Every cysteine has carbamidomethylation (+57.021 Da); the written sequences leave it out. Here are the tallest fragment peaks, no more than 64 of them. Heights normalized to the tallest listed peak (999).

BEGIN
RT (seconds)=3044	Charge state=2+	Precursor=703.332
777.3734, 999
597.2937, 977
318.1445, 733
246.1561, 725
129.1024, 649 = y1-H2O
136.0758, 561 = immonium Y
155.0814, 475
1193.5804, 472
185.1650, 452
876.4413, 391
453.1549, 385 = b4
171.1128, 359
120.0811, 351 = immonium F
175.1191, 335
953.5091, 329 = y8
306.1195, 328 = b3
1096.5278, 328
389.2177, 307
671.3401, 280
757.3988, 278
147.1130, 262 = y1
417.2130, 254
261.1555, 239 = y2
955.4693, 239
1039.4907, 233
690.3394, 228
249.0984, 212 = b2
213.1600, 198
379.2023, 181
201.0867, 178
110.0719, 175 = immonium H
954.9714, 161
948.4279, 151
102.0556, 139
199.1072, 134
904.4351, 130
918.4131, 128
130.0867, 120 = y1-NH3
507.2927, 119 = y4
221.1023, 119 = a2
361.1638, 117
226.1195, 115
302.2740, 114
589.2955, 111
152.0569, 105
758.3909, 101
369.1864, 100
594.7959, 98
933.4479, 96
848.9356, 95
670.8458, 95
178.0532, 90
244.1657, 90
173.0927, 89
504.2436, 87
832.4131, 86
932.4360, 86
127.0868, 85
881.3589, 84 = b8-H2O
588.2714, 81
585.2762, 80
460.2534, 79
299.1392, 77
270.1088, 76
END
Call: [Gln->pyro-Glu]-QHGM[Oxidation]PYSVFVNK, 99%
Calculated monoisotopic mass: 1404.6496 Da | Intensity explained: 25% | Backbone bonds with an ion: 6 of 11 | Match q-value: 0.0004 | Source protein: 50S ribosomal protein L20 (Esi_0047_0056, D7G284) | Organism: Ectocarpus siliculosus | Neutral mass: 1404.649 Da | Stretches of unproven order: Q1-H2, P5-V8, F9-V10
Likely interfering peptide: IVPGYVSTEVDAR (2+, m/z 703.37): y1 175.1191; b2 213.1600; y2 246.1561; y4 460.2534; y5 589.2955; y6 690.3394; y7 777.3734; y8 876.4413; y10 1096.5278; y11 1193.5804

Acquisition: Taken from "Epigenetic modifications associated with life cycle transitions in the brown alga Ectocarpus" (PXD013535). This sample is of Ectocarpus siliculosus origin. Conditions of this sample: strain: Ec32; material: histones from isolated nuclei; extract: acid-extracted histones, SDS-PAGE gel band, protease digest. Cleavage enzyme: trypsin. Acquisition: HCD on Q Exactive HF-X.